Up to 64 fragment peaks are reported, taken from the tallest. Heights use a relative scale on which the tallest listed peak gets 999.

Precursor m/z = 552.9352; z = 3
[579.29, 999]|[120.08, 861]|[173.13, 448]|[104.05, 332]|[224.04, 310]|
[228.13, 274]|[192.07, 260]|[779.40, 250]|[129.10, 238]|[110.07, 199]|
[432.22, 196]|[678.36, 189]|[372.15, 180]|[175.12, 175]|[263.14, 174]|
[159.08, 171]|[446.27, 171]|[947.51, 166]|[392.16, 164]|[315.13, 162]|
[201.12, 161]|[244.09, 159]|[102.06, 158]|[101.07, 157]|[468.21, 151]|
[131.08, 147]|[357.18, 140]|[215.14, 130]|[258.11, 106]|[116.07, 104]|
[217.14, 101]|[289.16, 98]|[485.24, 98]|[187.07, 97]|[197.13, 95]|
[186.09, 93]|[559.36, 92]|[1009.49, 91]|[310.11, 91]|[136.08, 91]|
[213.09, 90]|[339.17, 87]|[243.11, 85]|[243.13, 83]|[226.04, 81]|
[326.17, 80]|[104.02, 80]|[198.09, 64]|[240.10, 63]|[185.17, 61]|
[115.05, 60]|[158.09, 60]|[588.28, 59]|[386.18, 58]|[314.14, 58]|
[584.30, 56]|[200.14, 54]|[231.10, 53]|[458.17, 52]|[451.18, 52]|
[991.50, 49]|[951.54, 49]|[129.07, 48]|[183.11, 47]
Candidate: ASGTSMITETVFE[Methyl]NR
Estimated confidence: good
Alternatives: none close
Modified residues: methylation on E13
Formula: C69H113N19O26S
Monoisotopic mass: 1655.7825 Da
Precursor mass error: +0.8 ppm
Matched intensity: 39%
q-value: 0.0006
Protein match: UDP-N-acetylglucosamine 1-carboxyvinyltransferase 1 (murAA, P70965)
Location: 318-332
Species: Bacillus subtilis
Order not fixed by the main ion series: A1-S2, G3-I7, T8-E9
Labelled peaks:
175.12 y1
289.16 y2
432.22 y3
579.29 y4
678.36 y5
779.40 y6
1009.49 y8
159.08 b2
158.09 y1-NH3
991.50 y8-H2O
198.09 b3-H2O
131.08 a2
102.06 immonium E
104.05 immonium M
120.08 immonium F

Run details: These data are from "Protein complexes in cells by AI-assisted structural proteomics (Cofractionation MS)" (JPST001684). The origin of the sample is Bacillus subtilis subsp. subtilis str. 168. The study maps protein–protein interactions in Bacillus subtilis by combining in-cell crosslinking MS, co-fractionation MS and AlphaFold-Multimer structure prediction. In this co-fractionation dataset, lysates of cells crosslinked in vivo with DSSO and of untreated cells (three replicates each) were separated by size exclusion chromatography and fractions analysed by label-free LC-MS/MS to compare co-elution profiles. Sample conditions: strain: 168. Cleaved with trypsin. Data were collected on Q Exactive.